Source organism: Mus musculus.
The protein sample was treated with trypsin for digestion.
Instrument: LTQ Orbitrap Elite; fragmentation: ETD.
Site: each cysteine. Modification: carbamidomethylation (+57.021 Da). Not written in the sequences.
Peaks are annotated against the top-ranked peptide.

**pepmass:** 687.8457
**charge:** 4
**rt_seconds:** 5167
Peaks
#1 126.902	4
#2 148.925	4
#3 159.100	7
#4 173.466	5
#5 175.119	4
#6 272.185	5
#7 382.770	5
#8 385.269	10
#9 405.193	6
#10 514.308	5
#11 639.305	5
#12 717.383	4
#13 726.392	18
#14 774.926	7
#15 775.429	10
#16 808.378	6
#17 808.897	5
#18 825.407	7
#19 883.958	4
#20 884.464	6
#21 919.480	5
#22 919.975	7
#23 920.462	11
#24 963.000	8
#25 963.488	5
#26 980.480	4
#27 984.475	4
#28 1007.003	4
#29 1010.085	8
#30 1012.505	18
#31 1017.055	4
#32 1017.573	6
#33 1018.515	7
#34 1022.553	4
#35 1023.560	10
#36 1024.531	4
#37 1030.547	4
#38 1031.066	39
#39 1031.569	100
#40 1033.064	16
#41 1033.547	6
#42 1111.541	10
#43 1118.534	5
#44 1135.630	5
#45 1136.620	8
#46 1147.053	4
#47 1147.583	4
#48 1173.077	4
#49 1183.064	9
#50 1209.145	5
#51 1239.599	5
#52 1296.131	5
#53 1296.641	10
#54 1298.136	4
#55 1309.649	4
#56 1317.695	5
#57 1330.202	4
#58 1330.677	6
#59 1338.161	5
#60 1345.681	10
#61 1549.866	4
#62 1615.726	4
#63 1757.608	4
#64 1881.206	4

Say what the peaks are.
1012.505 -> c18(2+), 726.392 -> z6, 920.462 -> c16(2+), 385.269 -> z3, 1296.641 -> c23(2+) iso1, 1111.541 -> c10, 1183.064 -> c21(2+), 963.000 -> z17(2+), 159.100 -> z1, 919.975 -> z16(2+) iso1, 825.407 -> c7, 405.193 -> c3, 884.464 -> z15(2+) iso1, 272.185 -> z2, 514.308 -> z4, 1118.534 -> c20(2+), 639.305 -> c5, 1239.599 -> c22(2+), 1135.630 -> z10, 919.480 -> z16(2+), 1296.131 -> c23(2+), 175.119 -> y1, 1173.077 -> z21(2+), 1309.649 -> z23(2+), 883.958 -> z15(2+)

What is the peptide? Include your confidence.
NLCHPVSSAQCPVFKPSPDPELLR
Reliability: 99%
Not ruled out: none close

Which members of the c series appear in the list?
c3, c5, c7, c10, c16, c18, c20, c21, c22 and c23.

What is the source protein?
Integrator complex assembly factor WDR73 (Wdr73, Q9CWR1), residues 257 to 280.

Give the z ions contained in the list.
z1, z2, z3, z4, z6, z10, z15, z16, z17, z21 and z23.